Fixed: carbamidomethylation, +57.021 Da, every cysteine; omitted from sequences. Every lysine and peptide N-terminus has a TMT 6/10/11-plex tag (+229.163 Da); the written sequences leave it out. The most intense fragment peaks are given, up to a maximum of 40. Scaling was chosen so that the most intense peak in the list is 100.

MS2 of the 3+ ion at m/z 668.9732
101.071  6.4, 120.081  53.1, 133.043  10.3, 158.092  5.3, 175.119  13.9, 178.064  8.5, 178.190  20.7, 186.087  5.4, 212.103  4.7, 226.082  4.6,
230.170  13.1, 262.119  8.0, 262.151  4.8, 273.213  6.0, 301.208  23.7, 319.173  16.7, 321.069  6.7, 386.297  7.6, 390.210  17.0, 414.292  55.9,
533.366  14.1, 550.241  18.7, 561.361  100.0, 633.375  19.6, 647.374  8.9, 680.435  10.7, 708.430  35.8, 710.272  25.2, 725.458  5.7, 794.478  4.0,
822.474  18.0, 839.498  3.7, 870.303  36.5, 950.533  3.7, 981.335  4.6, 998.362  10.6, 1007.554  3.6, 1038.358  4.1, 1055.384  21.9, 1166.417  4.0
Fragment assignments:
175.119  y1 +R
262.151  y2 +S
319.173  y3 +G
390.210  y4 +A
550.241  y5 +C
710.272  y6 +C
870.303  y7 +C
998.362  y8 +Q
1055.384  y9 +G
301.208  b1 +A
414.292  b2 +L
561.361  b3 +F
708.430  b4 +F
822.474  b5 +N
950.533  b6 +Q
1007.554  b7 +G
158.092  y1-NH3
981.335  y8-NH3
1038.358  y9-NH3
1166.417  y10-NH3
273.213  a1
386.297  a2
533.366  a3
680.435  a4
794.478  a5
186.087  int QG
262.119  int FN
321.069  int CC
101.071  imm Q
120.081  imm F
133.043  imm C(cam)
230.170  intact tag
Candidate: ALFFNQGQCCCAGSR [99%]
Formula: C80[13C]4H130N25[15N]O25S3
Theoretical neutral mass: 2003.8967 Da
Error: +0.5 ppm
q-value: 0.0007
Source protein: Aldehyde dehydrogenase, mitochondrial (ALDH2, P05091)
Position in protein: 310-324
Protein's organism: Homo sapiens
Precursor neutral mass: 2003.898 Da
Termini: one end was not made by the enzyme
Order taken from the database: none

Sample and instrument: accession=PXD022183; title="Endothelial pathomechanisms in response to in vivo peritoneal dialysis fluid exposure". Sample source (organism): Homo sapiens. Proteins were subjected to digestion with trypsin. Note that the data were acquired on Q Exactive with HCD fragmentation.